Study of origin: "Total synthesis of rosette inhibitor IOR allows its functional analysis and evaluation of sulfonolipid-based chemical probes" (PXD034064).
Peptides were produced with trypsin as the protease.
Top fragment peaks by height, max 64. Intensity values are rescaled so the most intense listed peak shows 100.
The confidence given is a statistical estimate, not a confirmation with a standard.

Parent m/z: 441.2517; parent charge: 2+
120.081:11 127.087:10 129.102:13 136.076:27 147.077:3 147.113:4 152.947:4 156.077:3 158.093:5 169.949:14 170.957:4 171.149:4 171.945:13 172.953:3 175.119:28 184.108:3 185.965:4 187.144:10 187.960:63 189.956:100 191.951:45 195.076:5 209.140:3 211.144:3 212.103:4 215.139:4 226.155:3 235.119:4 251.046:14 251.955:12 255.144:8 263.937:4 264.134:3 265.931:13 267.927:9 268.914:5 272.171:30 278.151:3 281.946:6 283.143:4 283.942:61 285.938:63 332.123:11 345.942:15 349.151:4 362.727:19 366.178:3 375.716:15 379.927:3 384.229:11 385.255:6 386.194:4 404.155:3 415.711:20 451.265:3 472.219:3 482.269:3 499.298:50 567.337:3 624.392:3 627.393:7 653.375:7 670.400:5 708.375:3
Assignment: NPK(+43.01)NIPR (90%)
Intensity explained: 22%
Bond coverage: 6 of 6
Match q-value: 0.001
Protein match: EFHC1 protein (PTSG_07611, F2UH95)
Location: 298-304
Neutral mass: 880.489 Da
Residues whose order the peaks leave open: none
Assignments:
* 175.119 = y1
* 272.171 = y2
* 385.255 = y3
* 499.298 = y4
* 670.400 = y5
* 384.229 = y6 2+
* 212.103 = b2
* 158.093 = y1-NH3
* 255.144 = y2-NH3
* 482.269 = y4-NH3
* 653.375 = y5-NH3
* 375.716 = y6-NH3 2+
* 195.076 = b2-NH3
* 366.178 = b3-NH3
* 184.108 = a2